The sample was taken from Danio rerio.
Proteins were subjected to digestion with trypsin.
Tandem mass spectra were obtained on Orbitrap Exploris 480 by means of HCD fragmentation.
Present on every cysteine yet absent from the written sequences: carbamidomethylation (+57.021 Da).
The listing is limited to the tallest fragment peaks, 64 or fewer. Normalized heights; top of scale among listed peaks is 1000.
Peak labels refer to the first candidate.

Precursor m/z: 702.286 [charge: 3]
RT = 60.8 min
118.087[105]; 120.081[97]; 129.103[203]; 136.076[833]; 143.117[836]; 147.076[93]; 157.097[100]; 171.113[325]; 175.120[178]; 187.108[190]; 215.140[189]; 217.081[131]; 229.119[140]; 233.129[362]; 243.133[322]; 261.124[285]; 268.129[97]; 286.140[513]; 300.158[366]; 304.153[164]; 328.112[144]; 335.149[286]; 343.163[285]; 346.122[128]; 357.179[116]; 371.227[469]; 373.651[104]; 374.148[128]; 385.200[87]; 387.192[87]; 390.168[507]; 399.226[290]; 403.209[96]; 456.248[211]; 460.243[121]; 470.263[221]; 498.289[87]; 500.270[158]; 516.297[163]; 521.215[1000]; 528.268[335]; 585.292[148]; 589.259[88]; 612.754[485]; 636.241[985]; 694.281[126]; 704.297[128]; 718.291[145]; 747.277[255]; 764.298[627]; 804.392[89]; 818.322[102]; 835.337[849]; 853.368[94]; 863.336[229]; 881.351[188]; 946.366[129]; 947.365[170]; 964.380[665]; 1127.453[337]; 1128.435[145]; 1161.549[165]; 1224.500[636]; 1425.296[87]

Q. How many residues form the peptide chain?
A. It has 18 residues.

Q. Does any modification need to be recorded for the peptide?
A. No modification to report.

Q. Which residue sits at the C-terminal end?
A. Arginine (R)

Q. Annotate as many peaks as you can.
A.
- Y immonium, 136.076
- a2, 143.117
- b2, 171.113
- y1, 175.120
- int DT, 217.081
- int LD, 229.119
- int YP-28, 233.129
- int YP, 261.124
- b3-18, 268.129
- b3, 286.140
- int DTE-18, 328.112
- y2, 335.149
- int DTE, 346.122
- y6-18^2, 373.651
- b4, 387.192
- int PYE, 390.168
- y4, 521.215
- int PYEAQ, 589.259
- y10^2, 612.754
- y5, 636.241
- y11^2, 694.281
- b7, 718.291
- y6-17, 747.277
- y6, 764.298
- y7-17, 818.322
- y7, 835.337
- b8-18, 863.336
- b8, 881.351
- y8-18, 946.366
- y8-17, 947.365
- y8, 964.380
- y9, 1127.453
- y10, 1224.500

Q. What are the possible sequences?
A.
  GLDTEDSYPYEAQDGECR (prob. 0.99)

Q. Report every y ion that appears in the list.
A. y1, y2, y4, y5, y6, y7, y8, y9, y10 and y11.